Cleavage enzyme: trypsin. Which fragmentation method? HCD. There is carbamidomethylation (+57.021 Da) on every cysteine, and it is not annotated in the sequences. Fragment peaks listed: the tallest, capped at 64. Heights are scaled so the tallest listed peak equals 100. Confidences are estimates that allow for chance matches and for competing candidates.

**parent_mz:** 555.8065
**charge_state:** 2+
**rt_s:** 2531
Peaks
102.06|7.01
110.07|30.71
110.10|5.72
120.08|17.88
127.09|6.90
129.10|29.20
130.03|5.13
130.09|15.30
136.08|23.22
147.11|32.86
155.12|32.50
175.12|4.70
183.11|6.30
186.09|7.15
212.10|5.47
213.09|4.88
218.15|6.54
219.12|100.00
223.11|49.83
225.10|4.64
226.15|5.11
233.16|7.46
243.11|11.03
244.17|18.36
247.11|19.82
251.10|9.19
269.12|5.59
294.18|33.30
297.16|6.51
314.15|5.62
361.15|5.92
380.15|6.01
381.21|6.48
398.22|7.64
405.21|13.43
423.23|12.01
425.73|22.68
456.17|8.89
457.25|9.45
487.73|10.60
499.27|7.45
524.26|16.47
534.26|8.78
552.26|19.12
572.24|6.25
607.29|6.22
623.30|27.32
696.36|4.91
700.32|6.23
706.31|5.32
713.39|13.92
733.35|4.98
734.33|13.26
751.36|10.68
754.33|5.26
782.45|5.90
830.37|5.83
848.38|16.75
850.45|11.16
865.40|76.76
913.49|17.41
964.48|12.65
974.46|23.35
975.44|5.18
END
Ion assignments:
ion	m/z
Imm-H	110.07
Imm-F	120.08
y1-H2O	129.10
y1-NH3	130.09
y1	147.11
y2-H2O	226.15
a2	233.16
y2	244.17
b3	398.22
y7^2	425.73
y8^2	499.27
y6	713.39
y7	850.45
Ranking:
1. LFHNLNQPK, confident
Error: +0.2 ppm
Cleavages seen: 5 of 8
Measured neutral mass: 1109.598 Da